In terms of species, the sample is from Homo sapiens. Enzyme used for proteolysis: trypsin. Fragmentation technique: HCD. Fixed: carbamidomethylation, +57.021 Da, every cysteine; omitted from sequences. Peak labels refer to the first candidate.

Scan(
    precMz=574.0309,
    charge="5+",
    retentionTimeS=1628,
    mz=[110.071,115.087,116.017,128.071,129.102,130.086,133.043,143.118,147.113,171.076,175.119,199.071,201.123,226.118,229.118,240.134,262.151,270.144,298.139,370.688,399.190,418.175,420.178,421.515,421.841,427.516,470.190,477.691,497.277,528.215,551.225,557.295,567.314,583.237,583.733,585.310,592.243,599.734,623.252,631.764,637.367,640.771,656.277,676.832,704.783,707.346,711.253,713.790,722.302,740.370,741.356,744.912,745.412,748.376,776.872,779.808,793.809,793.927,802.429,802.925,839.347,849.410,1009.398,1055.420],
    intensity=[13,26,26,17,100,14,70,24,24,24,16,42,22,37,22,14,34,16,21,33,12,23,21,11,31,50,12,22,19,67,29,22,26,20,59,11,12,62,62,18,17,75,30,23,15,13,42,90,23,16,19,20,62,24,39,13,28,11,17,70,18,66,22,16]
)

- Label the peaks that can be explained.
  175.12 y1 +R | 262.15 y2 +S | 551.23 y4 +CE | 711.25 y5 +C | 839.35 y6 +K | 420.18 y6^2+ | 477.69 y7^2+ +D | 1055.42 y8 +T | 528.22 y8^2+ | 592.24 y9^2+ +Q | 640.77 y10^2+ +P | 427.52 y10^3+ | 418.18 b3 +KEC | 599.73 b10^2+ | 656.28 b11^2+ +I | 713.79 b12^2+ +D | 793.81 b13^2+ +C | 583.24 y9-H2O^2+ | 583.73 y9-NH3^2+ | 631.76 y10-H2O^2+ | 240.13 b2-H2O | 704.78 b12-H2O^2+ | 110.07 imm. H | 133.04 imm. C(cam)

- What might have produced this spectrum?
  KECPPSCHSDIDCPQTDKCCESR (prob. 99%)

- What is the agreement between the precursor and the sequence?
  Expected m/z 574.0322; deviation -2.2 ppm.

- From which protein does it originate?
  WAP four-disulfide core domain protein 8 (WFDC8, Q8IUA0), residues 163 to 185.

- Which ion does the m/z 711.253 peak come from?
  The ion y5 gives the peak at m/z 711.253; it corresponds to the last 5 residues (CCESR), charge 1+.

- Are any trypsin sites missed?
  Uncut after K1 and K18; total 2.